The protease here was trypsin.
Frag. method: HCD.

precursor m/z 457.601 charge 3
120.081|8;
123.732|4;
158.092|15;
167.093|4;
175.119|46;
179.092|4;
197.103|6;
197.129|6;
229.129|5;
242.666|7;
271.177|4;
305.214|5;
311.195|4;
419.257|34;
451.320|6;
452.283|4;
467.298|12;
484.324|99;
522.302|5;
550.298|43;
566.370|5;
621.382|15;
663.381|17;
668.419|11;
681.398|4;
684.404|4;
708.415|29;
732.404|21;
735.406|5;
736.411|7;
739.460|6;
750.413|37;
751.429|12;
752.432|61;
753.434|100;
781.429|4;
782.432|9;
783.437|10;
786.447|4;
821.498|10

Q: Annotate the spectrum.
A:
* 484.324 = y4
* 175.119 = y1
* 550.298 = b2
* 750.413 = b4
* 419.257 = b1
* 708.415 = y6
* 732.404 = b4-H2O
* 663.381 = b3
* 158.092 = y1-NH3
* 621.382 = y5
* 467.298 = y4-NH3
* 821.498 = y7
* 242.666 = y4++
* 197.129 = int. PV
* 522.302 = a2
* 305.214 = whole tag
* 311.195 = y5++
* 271.177 = y2-NH3

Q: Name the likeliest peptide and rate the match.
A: {"[+304.2071]-NMLSHPVIR": "99%"}

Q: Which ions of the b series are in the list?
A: b1, b2, b3 and b4.

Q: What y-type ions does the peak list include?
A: y1, y4, y5, y6 and y7.

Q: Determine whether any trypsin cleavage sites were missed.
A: None.

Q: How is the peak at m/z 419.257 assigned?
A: The ion at m/z 419.257 is b1, corresponding to the first residue (N), charge 1+.